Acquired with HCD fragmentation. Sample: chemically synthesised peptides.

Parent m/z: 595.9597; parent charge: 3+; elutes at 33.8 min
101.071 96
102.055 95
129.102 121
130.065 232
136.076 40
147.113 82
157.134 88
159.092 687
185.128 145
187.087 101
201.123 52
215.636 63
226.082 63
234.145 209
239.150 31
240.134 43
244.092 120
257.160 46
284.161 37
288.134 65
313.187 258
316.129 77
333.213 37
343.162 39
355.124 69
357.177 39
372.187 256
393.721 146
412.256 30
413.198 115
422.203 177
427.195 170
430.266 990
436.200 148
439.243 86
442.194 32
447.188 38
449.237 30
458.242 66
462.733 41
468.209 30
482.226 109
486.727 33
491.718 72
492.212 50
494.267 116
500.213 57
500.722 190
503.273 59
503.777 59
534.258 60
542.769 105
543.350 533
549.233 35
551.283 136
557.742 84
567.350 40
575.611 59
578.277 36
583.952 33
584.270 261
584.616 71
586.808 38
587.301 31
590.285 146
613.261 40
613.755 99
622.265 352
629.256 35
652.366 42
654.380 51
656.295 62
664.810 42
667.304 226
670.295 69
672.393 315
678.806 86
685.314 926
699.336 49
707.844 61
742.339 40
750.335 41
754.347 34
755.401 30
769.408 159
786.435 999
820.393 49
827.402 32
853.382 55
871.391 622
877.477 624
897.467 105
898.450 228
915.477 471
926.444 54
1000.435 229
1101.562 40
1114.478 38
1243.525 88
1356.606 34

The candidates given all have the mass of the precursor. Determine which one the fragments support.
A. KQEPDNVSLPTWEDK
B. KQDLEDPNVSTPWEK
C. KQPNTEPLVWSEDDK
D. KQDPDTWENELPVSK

Answer: D

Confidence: 0.99
Assigned peaks: immonium Q (101.071), immonium E (102.055), y1-H2O (129.102), y1 (147.113), immonium W (159.092), y4 2+ (215.636), y2 (234.145), b2-H2O (239.150), b2-NH3 (240.134), int. QD (244.092), b2 (257.160), int. PVS (284.161), int. TW (288.134), int. WE (316.129), y3 (333.213), b6 2+ (343.162), int. NEL (357.177), b3 (372.187), y7 2+ (393.721), y4-H2O (412.256), b7-H2O 2+ (427.195), y4 (430.266), b7 2+ (436.200), y8-H2O 2+ (449.237), y8 2+ (458.242), b8-H2O 2+ (491.718), b8-NH3 2+ (492.212), int. PDTW (500.213), b8 2+ (500.722), y9-NH3 2+ (542.769), y5 (543.350), b9-NH3 2+ (549.233), y9 2+ (551.283), b9 2+ (557.742), b5 (584.270), precursor-NH3 3+ (590.285), b10-H2O 2+ (613.261), b10-NH3 2+ (613.755), b10 2+ (622.265), int. PDTWE (629.256), y6-H2O (654.380), b6-H2O (667.304), b11-NH3 2+ (670.295), y6 (672.393), b11 2+ (678.806), b6 (685.314), y12-NH3 2+ (699.336), y12 2+ (707.844), y7-NH3 (769.408), y7 (786.435), b7-H2O (853.382), b7 (871.391), y8-H2O (897.467), y8-NH3 (898.450), y8 (915.477), b8 (1000.435), y9 (1101.562), b9 (1114.478), b10 (1243.525), b11 (1356.606)